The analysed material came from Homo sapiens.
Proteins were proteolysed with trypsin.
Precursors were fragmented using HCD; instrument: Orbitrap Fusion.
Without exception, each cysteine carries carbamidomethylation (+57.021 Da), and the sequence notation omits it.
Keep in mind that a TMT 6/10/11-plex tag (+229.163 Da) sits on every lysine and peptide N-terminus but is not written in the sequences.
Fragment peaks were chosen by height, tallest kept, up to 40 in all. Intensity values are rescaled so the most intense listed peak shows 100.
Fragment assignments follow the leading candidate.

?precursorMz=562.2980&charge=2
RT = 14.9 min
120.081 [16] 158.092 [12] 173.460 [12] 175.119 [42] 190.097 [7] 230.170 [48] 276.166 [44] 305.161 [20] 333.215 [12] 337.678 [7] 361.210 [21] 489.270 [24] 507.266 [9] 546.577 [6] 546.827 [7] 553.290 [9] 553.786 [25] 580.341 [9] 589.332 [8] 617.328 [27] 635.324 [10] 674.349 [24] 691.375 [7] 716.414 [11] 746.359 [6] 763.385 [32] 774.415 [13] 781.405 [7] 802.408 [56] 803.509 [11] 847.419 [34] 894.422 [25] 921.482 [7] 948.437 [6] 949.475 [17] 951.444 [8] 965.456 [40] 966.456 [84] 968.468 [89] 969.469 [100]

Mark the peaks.
  175.12 y1
  507.27 y4
  635.32 y5
  763.39 y6
  361.21 b1
  489.27 b2
  617.33 b3
  674.35 b4
  802.41 b5
  949.48 b6
  158.09 y1-NH3
  305.16 y2-NH3
  746.36 y6-NH3
  333.22 a1
  589.33 a3
  774.42 a5
  921.48 a6
  553.29 precursor-H2O++
  553.79 precursor-NH3++
  120.08 imm F
  230.17 cleaved tag

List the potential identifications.
1. MQQGQFR [0.99]

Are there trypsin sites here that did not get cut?
There are none.